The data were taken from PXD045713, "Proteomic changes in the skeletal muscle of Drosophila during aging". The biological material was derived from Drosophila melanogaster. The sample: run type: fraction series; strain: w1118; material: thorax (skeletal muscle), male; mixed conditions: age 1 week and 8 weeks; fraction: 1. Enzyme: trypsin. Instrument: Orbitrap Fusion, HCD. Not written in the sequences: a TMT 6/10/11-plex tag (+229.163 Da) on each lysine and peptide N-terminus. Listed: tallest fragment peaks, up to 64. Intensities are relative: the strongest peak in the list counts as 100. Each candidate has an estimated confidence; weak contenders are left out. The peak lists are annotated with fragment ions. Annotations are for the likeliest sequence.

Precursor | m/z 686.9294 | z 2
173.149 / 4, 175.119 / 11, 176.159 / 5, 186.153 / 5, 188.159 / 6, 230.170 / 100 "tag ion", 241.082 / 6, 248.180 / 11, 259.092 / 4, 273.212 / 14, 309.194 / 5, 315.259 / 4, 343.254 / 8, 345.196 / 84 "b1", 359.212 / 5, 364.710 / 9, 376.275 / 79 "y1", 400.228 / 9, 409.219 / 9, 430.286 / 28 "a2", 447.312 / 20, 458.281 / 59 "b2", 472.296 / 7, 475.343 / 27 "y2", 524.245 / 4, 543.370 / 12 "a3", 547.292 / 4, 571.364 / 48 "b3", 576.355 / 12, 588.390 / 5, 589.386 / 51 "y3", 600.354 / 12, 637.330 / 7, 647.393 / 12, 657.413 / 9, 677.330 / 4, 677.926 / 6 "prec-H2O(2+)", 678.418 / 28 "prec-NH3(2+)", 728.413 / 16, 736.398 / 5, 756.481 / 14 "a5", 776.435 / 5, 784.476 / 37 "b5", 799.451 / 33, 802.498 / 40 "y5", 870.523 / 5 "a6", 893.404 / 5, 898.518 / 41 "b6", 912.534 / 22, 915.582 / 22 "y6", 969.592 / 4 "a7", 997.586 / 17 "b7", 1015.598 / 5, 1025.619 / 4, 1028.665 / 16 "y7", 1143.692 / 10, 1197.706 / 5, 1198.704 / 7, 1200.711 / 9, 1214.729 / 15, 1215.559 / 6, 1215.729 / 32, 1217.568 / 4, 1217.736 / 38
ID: DLLNVNVK
Estimated confidence: 99%
Also possible: none
Theoretical neutral mass: 1371.8491 Da
Backbone bonds with an ion: 6 of 7
Residues whose order the peaks leave open: N4-V5
Probable co-eluting peptide: LEQQALLEEEAEAK [z=3] - 447.31: y2 | 472.30: b2 | 576.36: y3 | 600.35: b3 | 647.39: y4 | 728.41: b4 | 776.44: y5 | 799.45: b5 | 912.53: b6 | 1025.62: b7